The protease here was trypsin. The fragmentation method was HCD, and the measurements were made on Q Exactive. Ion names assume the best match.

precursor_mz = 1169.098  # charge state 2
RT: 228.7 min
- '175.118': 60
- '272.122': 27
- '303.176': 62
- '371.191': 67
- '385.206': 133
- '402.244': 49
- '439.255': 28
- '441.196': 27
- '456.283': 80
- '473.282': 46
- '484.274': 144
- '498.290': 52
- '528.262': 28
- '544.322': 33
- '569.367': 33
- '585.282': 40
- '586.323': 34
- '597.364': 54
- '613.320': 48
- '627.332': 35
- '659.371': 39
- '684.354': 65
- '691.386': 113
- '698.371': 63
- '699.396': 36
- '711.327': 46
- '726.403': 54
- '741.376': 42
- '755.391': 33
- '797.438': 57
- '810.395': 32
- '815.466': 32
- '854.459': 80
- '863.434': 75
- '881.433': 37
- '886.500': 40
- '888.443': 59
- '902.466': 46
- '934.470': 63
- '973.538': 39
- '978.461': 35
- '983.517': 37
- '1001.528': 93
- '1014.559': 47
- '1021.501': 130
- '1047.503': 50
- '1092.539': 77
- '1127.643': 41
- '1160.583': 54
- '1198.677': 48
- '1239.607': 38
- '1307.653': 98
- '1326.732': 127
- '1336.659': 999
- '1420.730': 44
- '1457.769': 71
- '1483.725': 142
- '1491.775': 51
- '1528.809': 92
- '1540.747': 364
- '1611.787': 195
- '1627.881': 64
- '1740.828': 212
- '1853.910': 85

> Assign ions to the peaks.
175.12 [y1], 303.18 [y2], 402.24 [y3], 473.28 [y4], 544.32 [y5], 691.39 [y6], 863.43 [y8], 934.47 [y9], 1021.50 [y10], 1092.54 [y11], 1239.61 [y12], 1336.66 [y13], 1483.73 [y14], 1540.75 [y15], 1611.79 [y16], 1740.83 [y17], 1853.91 [y18], 385.21 [b4], 484.27 [b5], 597.36 [b6], 726.40 [b7], 797.44 [b8], 854.46 [b9], 1001.53 [b10], 983.52 [b10-H2O], 456.28 [a5], 569.37 [a6], 973.54 [a10], 1160.58 [parent-NH3^2], 272.12 [internal GVD], 371.19 [internal GVDV]

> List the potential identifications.
LGVDVIEAGFPFASAGDFAAVQR, 0.99

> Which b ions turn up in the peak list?
b4, b5, b6, b7, b8, b9 and b10.

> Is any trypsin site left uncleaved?
Count: 0.